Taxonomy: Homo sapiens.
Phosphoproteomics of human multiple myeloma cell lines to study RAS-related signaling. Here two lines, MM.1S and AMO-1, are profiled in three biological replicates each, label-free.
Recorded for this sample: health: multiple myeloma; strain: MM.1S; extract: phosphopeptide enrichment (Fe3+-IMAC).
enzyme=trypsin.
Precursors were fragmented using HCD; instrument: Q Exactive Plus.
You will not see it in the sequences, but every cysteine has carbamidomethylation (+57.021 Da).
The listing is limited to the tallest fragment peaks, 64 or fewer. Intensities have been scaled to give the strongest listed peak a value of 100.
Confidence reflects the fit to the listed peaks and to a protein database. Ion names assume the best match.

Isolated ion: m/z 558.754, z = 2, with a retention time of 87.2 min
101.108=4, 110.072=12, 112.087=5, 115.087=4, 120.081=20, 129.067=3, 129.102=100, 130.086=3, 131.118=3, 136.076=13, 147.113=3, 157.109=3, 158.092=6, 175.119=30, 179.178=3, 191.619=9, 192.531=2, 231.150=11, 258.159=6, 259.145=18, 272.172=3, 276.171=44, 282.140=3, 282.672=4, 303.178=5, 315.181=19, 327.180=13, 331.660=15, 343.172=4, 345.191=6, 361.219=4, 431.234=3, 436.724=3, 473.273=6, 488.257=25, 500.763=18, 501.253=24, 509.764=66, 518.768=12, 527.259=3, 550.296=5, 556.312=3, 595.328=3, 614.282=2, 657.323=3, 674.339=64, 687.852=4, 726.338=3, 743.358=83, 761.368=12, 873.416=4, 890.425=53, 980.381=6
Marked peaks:
175.119,y1
303.178,y2
431.234,y3
488.257,y4
674.339,y5
276.171,b2
157.109,y1-H2O
158.092,y1-NH3
743.358,y6-H3PO4
890.425,y7-H3PO4
258.159,b2-H2O
259.145,b2-NH3
345.191,b3-H3PO4
101.108,a1
509.764,prec-H3PO4^2+
112.087,R-NH3 immonium
120.081,F immonium
Top candidate: KFS[Phospho]WGQQR [99%]
Modified residues: phosphorylation on S3
Chemical formula: C47H70N15O15P
Intensity explained: 56%
Cleavages seen: 6 of 7
Taxon: Homo sapiens
Residues whose order the peaks leave open: K1-F2